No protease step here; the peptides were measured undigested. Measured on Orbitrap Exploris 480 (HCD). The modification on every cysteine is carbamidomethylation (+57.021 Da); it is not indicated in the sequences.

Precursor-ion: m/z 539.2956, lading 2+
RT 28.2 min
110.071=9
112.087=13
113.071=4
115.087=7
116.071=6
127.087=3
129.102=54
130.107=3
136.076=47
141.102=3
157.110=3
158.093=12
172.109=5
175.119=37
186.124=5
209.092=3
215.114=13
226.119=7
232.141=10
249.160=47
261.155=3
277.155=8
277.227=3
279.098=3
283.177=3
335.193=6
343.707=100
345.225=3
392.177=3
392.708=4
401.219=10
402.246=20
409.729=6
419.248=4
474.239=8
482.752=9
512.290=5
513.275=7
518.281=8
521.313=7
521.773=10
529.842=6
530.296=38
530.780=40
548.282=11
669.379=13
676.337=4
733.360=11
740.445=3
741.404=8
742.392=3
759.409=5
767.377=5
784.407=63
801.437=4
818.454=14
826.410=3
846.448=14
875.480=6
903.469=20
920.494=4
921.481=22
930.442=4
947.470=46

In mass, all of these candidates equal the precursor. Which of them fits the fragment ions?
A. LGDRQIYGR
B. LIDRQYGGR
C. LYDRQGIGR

LYDRQGIGR, candidate C.

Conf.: 99%
Explained peaks: 175.119 y(1)+, 232.141 y(2)+, 345.225 y(3)+, 402.246 y(4)+, 343.707 y(6)++, 801.437 y(7)+, 401.219 y(7)++, 482.752 y(8)++, 277.155 b(2)+, 392.177 b(3)+, 548.282 b(4)+, 676.337 b(5)+, 733.360 b(6)+, 846.448 b(7)+, 903.469 b(8)+, 157.110 y(1)-H2O+, 158.093 y(1)-NH3+, 215.114 y(2)-NH3+, 513.275 y(5)-NH3+, 669.379 y(6)-NH3+, 335.193 y(6)-NH3++, 784.407 y(7)-NH3+, 392.708 y(7)-NH3++, 947.470 y(8)-NH3+, 474.239 y(8)-NH3++, 249.160 a(2)+, 818.454 a(7)+, 875.480 a(8)+, 530.780 prec-NH3++, 279.098 internal YD, 112.087 imm R-NH3, 136.076 imm Y